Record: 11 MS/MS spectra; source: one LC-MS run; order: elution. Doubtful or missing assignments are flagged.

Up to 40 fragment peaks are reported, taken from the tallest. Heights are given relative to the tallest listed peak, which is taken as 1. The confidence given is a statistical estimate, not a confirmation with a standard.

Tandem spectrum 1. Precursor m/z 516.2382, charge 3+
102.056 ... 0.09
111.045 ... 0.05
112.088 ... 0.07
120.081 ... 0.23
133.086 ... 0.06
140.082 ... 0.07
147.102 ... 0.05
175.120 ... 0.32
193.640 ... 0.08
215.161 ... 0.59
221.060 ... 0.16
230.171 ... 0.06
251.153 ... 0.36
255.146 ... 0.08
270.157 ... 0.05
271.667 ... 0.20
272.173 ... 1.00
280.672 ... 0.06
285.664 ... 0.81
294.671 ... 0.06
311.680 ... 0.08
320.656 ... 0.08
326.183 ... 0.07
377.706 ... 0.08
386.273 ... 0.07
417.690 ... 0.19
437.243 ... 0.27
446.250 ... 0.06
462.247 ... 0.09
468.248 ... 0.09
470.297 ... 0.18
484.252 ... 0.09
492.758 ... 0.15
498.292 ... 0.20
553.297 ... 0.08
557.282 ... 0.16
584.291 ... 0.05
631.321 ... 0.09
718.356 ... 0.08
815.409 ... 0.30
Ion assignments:
102.056	immonium E
112.088	immonium R-NH3
120.081	immonium F
175.120	y1
193.640	b1++
230.171	cleaved tag
251.153	b2++
255.146	y2-NH3
272.173	y2
285.664	b3-H3PO4++
377.706	b5-H3PO4++
386.273	b1
417.690	b5-H2O++
484.252	y4-CH4SO
631.321	y5-CH4SO
718.356	y6-CH4SO
815.409	y7-CH4SO
Top hit: (+229.16)-RDS(+79.97)PSFM(+15.99)EPR, highly likely; else (+229.16)-RDSPS(+79.97)FM(+15.99)EPR, less likely
The peaks do not settle the modification site.
Modified residues: a TMT 6/10/11-plex tag on the N-terminus, phosphorylation on S3 and oxidation on M7
Taxon: Mus musculus

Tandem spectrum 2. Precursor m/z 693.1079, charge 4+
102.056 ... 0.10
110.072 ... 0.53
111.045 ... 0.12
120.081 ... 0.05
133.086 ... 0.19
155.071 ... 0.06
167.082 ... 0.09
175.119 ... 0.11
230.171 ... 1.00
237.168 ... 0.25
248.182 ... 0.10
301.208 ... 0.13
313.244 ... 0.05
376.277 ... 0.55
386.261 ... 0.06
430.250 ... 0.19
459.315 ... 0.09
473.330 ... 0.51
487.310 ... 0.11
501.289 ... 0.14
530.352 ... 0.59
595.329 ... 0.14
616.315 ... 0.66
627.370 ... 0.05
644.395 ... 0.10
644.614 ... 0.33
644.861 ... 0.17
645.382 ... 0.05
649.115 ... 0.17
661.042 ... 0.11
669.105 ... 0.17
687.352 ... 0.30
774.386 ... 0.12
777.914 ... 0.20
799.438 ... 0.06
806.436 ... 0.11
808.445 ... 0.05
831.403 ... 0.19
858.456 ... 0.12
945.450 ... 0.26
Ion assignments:
102.056	immonium E
230.171	cleaved tag
237.168	y2++
301.208	b1
376.277	y1
430.250	b2
459.315	int. TK(+229.16)
473.330	y2
487.310	int. K(+229.16)E
501.289	b3
530.352	y3
616.315	b4
627.370	y4-NH3
644.395	y4
687.352	b5
774.386	b6
831.403	b7
945.450	b8
Top hit: (+229.16)-AEADASGNLTK(+229.16)ES(+79.97)PDTNGPK(+229.16), more likely than not; else (+229.16)-AEADASGNLT(+79.97)K(+229.16)ESPDTNGPK(+229.16), less likely; else (+229.16)-AEADASGNLTK(+229.16)ESPDT(+79.97)NGPK(+229.16), less likely
The peaks do not settle the modification site.
Taxon: Mus musculus

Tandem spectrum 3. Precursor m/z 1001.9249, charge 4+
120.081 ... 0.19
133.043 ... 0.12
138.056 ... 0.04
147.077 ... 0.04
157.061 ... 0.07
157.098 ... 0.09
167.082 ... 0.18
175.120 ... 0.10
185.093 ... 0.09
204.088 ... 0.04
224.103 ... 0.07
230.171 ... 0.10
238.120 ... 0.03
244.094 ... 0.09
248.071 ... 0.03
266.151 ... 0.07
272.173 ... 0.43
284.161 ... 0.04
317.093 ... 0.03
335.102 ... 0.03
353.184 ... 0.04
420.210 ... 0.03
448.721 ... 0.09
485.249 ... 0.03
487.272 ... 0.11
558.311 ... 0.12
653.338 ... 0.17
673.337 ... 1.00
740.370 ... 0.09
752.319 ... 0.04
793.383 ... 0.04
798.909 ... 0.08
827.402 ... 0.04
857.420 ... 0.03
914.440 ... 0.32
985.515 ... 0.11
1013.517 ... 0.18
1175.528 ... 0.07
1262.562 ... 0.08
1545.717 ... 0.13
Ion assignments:
120.081	immonium F
133.043	immonium C(cam)
157.098	int. GV
167.082	int. PS-H2O
175.120	y1
185.093	int. PS
230.171	cleaved tag
248.071	int. SC(+57.02)
266.151	int. PSV-H2O
272.173	y2
284.161	int. PSV
317.093	int. SC(+57.02)S-H2O
335.102	int. SC(+57.02)S
485.249	y5-H3PO4
487.272	b3
558.311	b4
653.338	y7-H3PO4
673.337	b5
740.370	y8-H3PO4
827.402	y9-H3PO4
857.420	b7
914.440	b8
985.515	a9
1013.517	b9
1175.528	y13-H3PO4
1262.562	y14-H3PO4
1545.717	y17-H3PO4
Top hit: (+229.16)-EGAADPSGVGGSC(+57.02)SSSSSC(+57.02)SSFAPSVSSSSSSSPASGS(+79.97)PR, more likely than not; else (+229.16)-EGAADPSGVGGSC(+57.02)SSSSSC(+57.02)SSFAPSVSSSSSSSPAS(+79.97)GSPR, less likely
The peaks do not settle the modification site.
Taxon: Mus musculus

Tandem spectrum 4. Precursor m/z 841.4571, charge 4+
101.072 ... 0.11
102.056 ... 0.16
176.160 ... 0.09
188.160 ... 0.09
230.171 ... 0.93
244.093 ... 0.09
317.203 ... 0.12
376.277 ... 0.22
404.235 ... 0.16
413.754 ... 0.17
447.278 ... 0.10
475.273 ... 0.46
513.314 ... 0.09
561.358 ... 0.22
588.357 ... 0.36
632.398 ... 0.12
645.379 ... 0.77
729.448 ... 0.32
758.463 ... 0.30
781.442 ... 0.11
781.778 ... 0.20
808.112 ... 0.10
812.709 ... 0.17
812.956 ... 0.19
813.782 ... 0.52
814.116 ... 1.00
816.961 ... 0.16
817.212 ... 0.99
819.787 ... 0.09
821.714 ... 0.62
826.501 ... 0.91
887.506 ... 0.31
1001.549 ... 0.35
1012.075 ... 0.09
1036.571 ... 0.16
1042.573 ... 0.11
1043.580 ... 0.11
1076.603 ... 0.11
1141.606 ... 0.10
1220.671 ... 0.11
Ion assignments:
101.072	immonium Q
102.056	immonium E
230.171	cleaved tag
244.093	int. EN
317.203	b1
376.277	y1
404.235	b2
413.754	y6++
447.278	a3
475.273	b3
561.358	y3
588.357	b4
632.398	y4
645.379	b5
729.448	y5
758.463	b6
816.961	prec-H3PO4++++
826.501	y6
887.506	b7
1001.549	b8
1012.075	y14-H3PO4++
Top hit: (+229.16)-SSAIGIENIQEVQEK(+229.16)RES(+79.97)PPAGQK(+229.16), almost certain
Modified residues: a TMT 6/10/11-plex tag on the N-terminus, a TMT 6/10/11-plex tag on K15, phosphorylation on S18 and a TMT 6/10/11-plex tag on K24
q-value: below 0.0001
Taxon: Mus musculus

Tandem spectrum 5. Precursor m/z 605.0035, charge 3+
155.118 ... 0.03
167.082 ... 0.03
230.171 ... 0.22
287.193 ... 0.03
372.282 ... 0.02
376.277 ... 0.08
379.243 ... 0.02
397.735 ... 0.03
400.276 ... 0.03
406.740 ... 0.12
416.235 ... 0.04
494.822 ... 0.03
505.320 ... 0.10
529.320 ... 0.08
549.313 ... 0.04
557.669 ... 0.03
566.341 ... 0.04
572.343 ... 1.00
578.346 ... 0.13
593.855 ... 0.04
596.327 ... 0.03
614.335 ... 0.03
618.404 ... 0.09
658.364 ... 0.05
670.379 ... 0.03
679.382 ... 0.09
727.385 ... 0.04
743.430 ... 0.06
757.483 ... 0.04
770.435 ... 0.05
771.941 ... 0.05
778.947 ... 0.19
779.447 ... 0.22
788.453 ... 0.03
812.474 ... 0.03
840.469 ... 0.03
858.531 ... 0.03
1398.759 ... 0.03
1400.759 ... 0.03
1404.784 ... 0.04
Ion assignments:
230.171	cleaved tag
287.193	b1
372.282	a2
376.277	y1
379.243	y4-NH3++
400.276	b2
494.822	y6++
505.320	y2
529.320	b3
549.313	b8-H3PO4++
572.343	prec-H3PO4+++
593.855	y8-H3PO4++
618.404	y3
658.364	b4
670.379	b10-H3PO4++
727.385	b5-H3PO4
757.483	y4-NH3
840.469	b6-H3PO4
858.531	y5-NH3
Top hit: (+229.16)-GLEES(+79.97)ITRLEK(+229.16), almost certain
Modified residues: a TMT 6/10/11-plex tag on the N-terminus, phosphorylation on S5 and a TMT 6/10/11-plex tag on K11
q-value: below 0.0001
Taxon: Mus musculus

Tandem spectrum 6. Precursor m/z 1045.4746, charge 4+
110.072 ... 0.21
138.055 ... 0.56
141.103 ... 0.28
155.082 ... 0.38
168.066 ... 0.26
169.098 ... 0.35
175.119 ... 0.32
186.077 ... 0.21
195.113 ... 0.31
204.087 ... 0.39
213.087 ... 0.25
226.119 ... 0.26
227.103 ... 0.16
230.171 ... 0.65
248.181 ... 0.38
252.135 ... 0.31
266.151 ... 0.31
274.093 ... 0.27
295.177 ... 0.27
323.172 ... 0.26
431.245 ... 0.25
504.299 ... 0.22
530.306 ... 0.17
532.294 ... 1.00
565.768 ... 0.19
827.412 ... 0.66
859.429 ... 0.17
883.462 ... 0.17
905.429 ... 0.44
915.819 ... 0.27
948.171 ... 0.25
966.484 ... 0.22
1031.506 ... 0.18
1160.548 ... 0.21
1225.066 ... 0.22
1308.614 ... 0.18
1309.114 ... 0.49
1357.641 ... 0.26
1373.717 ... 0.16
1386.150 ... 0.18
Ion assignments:
175.119	y1
230.171	cleaved tag
252.135	int. GPP
266.151	int. PPA
323.172	int. GPPA
431.245	b2
504.299	a3
530.306	y5
532.294	b3
827.412	b6-H3PO4
859.429	y8
966.484	y16++
1308.614	y22++
1309.114	y22++ M+1
Top hit: (+229.16)-NSTPS(+79.97)EPDSGQGPPAEEEEGEEEAAK(+229.16)EEAEAQGVR, about even

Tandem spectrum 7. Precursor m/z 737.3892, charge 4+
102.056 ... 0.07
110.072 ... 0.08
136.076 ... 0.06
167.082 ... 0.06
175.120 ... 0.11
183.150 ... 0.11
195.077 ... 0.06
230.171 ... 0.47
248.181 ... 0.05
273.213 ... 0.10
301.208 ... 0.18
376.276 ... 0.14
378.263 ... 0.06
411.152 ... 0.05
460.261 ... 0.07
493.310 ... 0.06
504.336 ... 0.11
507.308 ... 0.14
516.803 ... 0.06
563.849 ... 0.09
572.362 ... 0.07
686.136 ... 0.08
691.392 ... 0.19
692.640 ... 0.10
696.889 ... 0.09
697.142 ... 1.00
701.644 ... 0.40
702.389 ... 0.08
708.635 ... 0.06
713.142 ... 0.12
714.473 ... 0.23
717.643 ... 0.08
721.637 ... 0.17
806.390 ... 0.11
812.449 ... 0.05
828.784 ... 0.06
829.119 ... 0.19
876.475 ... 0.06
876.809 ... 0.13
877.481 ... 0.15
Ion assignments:
102.056	immonium E
175.120	y1
230.171	cleaved tag
273.213	a1
301.208	b1
378.263	b3++
507.308	b5++
563.849	b6++
691.392	b9-H3PO4++
812.449	b11-H3PO4++
Top hit: (+229.16)-APK(+229.16)EELAS(+79.97)DLEEM(+15.99)ATSSAK(+229.16)R, more likely than not

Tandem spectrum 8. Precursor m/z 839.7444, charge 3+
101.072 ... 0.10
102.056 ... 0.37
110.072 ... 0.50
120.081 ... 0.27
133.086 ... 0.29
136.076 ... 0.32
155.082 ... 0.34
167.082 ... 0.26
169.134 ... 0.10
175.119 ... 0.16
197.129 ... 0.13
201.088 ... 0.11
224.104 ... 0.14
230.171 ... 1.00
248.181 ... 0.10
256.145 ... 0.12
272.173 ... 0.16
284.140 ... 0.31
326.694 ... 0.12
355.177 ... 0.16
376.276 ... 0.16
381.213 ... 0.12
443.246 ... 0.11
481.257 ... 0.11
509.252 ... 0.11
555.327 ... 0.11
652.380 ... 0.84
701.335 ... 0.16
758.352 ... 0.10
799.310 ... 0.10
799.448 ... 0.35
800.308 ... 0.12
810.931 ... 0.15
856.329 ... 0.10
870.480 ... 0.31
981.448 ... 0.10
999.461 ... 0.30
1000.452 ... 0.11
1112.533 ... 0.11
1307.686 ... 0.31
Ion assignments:
102.056	immonium E
120.081	immonium F
155.082	int. GP
169.134	int. VP-CO
175.119	y1
197.129	int. VP
230.171	cleaved tag
256.145	int. PW-CO
272.173	y2
284.140	int. PW
326.694	y6++
355.177	int. PWA
381.213	int. PPSV
443.246	b3-H3PO4
509.252	int. PGPWA
555.327	y5
652.380	y6
701.335	b5-H3PO4
758.352	b6-H3PO4
799.310	b5
799.448	y7
856.329	b6
870.480	y8
999.461	b9-H3PO4
1307.686	y12
Top hit: (+229.16)-GSS(+79.97)EEGPSGLPGPWAFPPSVPR, about even; else (+229.16)-GS(+79.97)SEEGPSGLPGPWAFPPSVPR, about even
The peaks do not settle the modification site.
Taxon: Mus musculus

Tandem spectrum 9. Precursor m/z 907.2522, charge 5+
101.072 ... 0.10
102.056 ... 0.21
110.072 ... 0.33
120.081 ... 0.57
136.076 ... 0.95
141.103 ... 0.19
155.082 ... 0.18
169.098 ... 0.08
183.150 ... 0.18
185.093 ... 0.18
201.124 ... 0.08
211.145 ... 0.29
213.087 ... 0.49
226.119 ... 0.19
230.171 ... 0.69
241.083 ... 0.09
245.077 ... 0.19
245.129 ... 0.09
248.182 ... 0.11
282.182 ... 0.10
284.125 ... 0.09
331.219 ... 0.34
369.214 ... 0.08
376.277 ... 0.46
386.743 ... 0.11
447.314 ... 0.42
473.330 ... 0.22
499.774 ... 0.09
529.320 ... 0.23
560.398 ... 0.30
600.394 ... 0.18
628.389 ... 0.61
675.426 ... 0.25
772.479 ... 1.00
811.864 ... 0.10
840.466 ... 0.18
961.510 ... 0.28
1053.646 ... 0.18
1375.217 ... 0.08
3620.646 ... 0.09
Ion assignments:
102.056	immonium E
120.081	immonium F
136.076	immonium Y
141.103	int. AP-CO
155.082	int. PG
169.098	int. AP
183.150	int. PL-CO
185.093	int. SP
201.124	int. TV
211.145	int. PL
213.087	int. PD
230.171	cleaved tag
245.077	int. DE
282.182	int. PLA
284.125	int. APD
331.219	b1
369.214	int. ASPL
376.277	y1
386.743	y5++
447.314	y2
529.320	b3
560.398	y3
600.394	a4
628.389	b4
675.426	y4
772.479	y5
840.466	b6
1053.646	y8
Top hit: (+229.16)-TPTVPDS(+79.97)PGYVGPTRAGSEEC(+57.02)VFYTDEVASPLAPDLAK(+229.16), about even; else (+229.16)-TPTVPDSPGYVGPTRAGSEEC(+57.02)VFYTDEVAS(+79.97)PLAPDLAK(+229.16), less likely; else (+229.16)-TPTVPDSPGY(+79.97)VGPTRAGSEEC(+57.02)VFYTDEVASPLAPDLAK(+229.16), less likely
The peaks do not settle the modification site.

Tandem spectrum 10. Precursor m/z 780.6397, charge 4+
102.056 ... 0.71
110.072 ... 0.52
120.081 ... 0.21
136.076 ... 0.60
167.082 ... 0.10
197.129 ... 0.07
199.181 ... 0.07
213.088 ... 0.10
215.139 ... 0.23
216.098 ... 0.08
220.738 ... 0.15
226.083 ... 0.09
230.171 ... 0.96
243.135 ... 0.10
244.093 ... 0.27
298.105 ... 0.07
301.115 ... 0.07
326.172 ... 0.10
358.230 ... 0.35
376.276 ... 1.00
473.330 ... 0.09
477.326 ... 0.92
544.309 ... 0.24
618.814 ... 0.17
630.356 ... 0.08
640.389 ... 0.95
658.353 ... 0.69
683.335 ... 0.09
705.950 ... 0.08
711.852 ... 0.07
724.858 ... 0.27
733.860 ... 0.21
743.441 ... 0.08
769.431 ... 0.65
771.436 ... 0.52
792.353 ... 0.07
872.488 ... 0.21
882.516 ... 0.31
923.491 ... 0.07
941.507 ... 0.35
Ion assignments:
102.056	immonium E
136.076	immonium Y
197.129	int. LT-H2O
215.139	int. LT
216.098	int. NE-CO
226.083	int. NE-H2O
230.171	cleaved tag
243.135	int. EI
244.093	int. NE
301.115	int. NEG
358.230	b1
376.276	y1
477.326	y2
544.309	b2
630.356	a3
640.389	y3
658.353	b3
743.441	a4
769.431	y4
771.436	b4
872.488	b5
882.516	y5
941.507	b6-H3PO4
Top hit: (+229.16)-QWNLTS(+79.97)PSEETLNEGEILEYTK(+229.16), highly likely; else (+229.16)-QWNLTSPS(+79.97)EETLNEGEILEYTK(+229.16), less likely
The peaks do not settle the modification site.
Modified residues: a TMT 6/10/11-plex tag on the N-terminus, phosphorylation on S6 and a TMT 6/10/11-plex tag on K22
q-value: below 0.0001
Taxon: Mus musculus

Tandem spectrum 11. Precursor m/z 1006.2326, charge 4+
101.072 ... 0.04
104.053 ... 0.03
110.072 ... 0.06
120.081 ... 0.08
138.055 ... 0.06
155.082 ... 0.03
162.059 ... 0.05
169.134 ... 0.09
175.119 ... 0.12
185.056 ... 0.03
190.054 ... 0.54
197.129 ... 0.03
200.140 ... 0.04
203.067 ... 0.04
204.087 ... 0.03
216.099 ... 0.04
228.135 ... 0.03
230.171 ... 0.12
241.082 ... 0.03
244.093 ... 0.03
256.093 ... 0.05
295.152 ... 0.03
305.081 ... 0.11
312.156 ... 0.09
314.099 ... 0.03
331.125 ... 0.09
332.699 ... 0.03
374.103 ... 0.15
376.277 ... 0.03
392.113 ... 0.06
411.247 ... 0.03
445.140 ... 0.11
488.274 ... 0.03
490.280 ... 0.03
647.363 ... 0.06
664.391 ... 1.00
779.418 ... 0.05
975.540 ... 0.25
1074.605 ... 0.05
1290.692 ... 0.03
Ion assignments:
101.072	immonium Q
104.053	immonium M
110.072	immonium H
120.081	immonium F
155.082	int. PG
162.059	a1
169.134	int. VP-CO
175.119	y1
185.056	int. DS-H2O
190.054	b1
197.129	int. VP
200.140	int. IN-CO
203.067	int. DS
216.099	int. SQ
228.135	int. IN
230.171	cleaved tag
241.082	b2-CH4SO
244.093	int. QD
295.152	y2-NH3
305.081	b2
312.156	int. DVP
331.125	int. SQD
332.699	y6++
374.103	b3-H2O
392.113	b3
411.247	y3
445.140	b4-H2O
488.274	y9++
490.280	int. PGVVH
647.363	y6-NH3
664.391	y6
779.418	y7
975.540	y9
1074.605	y10
1290.692	y12
Top hit: (+42.01)-M(+15.99)DSASQDINLNS(+79.97)PNK(+229.16)GVLSDFMTDVPVDPGVVHR, about even; else (+42.01)-M(+15.99)DSASQDINLNSPNK(+229.16)GVLS(+79.97)DFMTDVPVDPGVVHR, less likely; else (+42.01)-M(+15.99)DS(+79.97)ASQDINLNSPNK(+229.16)GVLSDFMTDVPVDPGVVHR, less likely
The peaks do not settle the modification site.
Taxon: Mus musculus

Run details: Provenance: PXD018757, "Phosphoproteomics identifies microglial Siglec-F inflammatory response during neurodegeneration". Source organism: Mus musculus. Recorded for this sample: method: TMT labelled, phosphopeptide enrichment, LC-MS/MS. The digest was prepared with trypsin. The peptide ions were fragmented by HCD.